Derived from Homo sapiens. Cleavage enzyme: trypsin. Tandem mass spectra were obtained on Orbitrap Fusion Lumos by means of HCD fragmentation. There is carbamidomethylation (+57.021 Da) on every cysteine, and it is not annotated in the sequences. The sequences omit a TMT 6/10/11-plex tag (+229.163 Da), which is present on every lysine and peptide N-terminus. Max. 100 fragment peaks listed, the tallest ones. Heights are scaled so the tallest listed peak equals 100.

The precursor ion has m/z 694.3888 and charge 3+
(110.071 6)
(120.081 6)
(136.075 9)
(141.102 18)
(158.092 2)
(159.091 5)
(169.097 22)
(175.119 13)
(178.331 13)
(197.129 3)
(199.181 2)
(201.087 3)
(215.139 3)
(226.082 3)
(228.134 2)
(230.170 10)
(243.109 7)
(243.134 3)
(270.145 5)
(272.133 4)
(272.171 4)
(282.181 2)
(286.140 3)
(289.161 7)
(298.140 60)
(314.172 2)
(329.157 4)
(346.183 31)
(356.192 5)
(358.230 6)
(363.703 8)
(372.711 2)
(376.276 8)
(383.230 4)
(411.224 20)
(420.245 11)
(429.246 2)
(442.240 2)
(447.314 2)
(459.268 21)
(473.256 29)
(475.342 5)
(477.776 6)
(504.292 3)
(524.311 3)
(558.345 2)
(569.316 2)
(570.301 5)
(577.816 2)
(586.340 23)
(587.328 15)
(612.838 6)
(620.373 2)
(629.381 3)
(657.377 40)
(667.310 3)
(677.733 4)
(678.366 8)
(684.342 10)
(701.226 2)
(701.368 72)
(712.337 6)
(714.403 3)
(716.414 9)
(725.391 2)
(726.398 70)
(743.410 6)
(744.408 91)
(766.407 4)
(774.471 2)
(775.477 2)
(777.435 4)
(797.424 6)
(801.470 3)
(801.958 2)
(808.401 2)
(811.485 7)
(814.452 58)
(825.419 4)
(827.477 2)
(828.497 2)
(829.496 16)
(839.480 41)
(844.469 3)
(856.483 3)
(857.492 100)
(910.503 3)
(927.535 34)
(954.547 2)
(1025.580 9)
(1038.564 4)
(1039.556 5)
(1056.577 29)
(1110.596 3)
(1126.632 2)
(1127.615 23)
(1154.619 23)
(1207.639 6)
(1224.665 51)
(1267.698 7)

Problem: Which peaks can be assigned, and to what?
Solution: y1 +R (175.119) | y2 +N (289.161) | y3 +G (346.183) | y4 +I (459.268) | y5 +Q (587.328) | y6 +N (701.368) | y7 +I (814.452) | y8 +L (927.535) | y9 +E (1056.577) | y10 +A (1127.615) | y11 +P (1224.665) | y11++ (612.838) | b1 +Q (358.230) | b2 +D (473.256) | b3 +L (586.340) | b4 +A (657.377) | b5 +S (744.408) | b6 +L (857.492) | b7 +P (954.547) | b8 +A (1025.580) | b9 +E (1154.619) | b10 +L (1267.698) | y1-NH3 (158.092) | y2-NH3 (272.133) | y3-NH3 (329.157) | y4-NH3 (442.240) | y5-NH3 (570.301) | y6-NH3 (684.342) | y7-NH3 (797.424) | y8-NH3 (910.503) | y9-H2O (1038.564) | y9-NH3 (1039.556) | y10-NH3 (1110.596) | y11-NH3 (1207.639) | b3-NH3 (569.316) | b5-H2O (726.398) | b6-H2O (839.480) | a3 (558.345) | a4 (629.381) | a5 (716.414) | a6 (829.496) | a9 (1126.632) | int(PA-CO) (141.102) | int(PA) (169.097) | int(AE) (201.087) | int(EL-CO) (215.139) | int(IN) (228.134) | int(NQ) (243.109) | int(EL) (243.134) | int(LPA) (282.181) | int(PAE) (298.140) | int(AEL) (314.172) | int(INQ) (356.192) | int(LPAE) (411.224) | int(PAELI) (524.311) | whole tag (230.170)

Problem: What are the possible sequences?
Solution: QDLASLPAELINQIGNR
Confidence: confident

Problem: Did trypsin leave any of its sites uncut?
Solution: It has none.

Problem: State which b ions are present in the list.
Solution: b1, b2, b3, b4, b5, b6, b7, b8, b9 and b10.

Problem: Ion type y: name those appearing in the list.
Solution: y1, y2, y3, y4, y5, y6, y7, y8, y9, y10 and y11.

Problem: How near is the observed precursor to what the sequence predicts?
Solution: Using the theoretical m/z of 694.3899, one obtains an error of -1.6 ppm.